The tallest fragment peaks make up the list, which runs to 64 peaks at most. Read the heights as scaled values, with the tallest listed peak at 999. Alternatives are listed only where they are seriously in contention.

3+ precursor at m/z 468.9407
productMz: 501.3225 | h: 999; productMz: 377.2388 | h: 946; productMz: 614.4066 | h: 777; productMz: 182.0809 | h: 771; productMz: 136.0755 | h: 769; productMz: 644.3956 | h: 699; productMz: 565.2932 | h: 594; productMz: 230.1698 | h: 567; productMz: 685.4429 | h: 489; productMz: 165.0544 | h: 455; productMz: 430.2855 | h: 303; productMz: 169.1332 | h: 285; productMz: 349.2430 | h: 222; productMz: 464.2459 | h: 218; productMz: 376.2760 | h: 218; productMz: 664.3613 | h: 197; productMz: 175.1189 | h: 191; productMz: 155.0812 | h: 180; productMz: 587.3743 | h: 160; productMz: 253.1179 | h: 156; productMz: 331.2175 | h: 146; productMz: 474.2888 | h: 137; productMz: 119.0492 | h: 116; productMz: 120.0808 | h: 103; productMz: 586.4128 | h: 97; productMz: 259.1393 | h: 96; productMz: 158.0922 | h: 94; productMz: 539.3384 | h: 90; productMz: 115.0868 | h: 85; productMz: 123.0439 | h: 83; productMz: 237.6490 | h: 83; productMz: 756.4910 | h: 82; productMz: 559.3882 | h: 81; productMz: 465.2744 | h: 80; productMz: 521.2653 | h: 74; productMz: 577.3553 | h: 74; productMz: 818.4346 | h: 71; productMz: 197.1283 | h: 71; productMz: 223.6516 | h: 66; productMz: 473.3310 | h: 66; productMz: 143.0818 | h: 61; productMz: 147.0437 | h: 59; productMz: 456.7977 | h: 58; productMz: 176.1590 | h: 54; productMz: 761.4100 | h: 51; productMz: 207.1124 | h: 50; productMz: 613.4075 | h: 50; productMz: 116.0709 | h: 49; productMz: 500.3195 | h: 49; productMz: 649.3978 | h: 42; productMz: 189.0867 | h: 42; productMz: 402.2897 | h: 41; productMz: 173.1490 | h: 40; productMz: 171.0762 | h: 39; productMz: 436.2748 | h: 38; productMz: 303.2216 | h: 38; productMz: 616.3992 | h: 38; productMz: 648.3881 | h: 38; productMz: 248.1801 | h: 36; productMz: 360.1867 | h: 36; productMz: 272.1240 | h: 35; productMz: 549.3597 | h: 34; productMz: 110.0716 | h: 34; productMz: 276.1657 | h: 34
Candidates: {"(tmt)-FPLGPVTSTTR": "99%"}
Modifications: a TMT 6/10/11-plex tag on the N-terminus
Elemental formula: C61[13C]4H106N15[15N]O18
Error: +1.9 ppm
Intensity explained: 37%
Bonds covered: 9 of 10
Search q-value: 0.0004
Source protein: Alpha-1B-glycoprotein (A1BG, Q2KJF1)
Location: 81-91
Neutral mass: 1403.800 Da
Residues whose order the peaks leave open: S8-T9
What each peak is:
y1	175.1189
y2	276.1657
y4	464.2459
y5	565.2932
y6	664.3613
y7	761.4100
y8	818.4346
b1	377.2388
b2	474.2888
b3	587.3743
b4	644.3956
y1-NH3	158.0922
y2-NH3	259.1393
y3-NH3	360.1867
a1	349.2430
a4	616.3992
imm(F)	120.0808
intact tag	230.1698

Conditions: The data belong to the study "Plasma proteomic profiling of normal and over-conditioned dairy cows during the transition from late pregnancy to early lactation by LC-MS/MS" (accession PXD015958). The material is from Bos taurus. The study asks how the plasma proteome of dairy cows changes during the transition from late pregnancy to early lactation, and whether it differs between over-conditioned (high body condition score) and normal cows. Plasma from 5 cows per group at days -49, +7 and +21 relative to calving was measured by TMT 10plex quantitative proteomics, with a pooled internal standard in each plex. Recorded for this sample: strain: Holstein; material: blood plasma. Digestion of the proteins employed trypsin. Instrument used: Q Exactive Plus.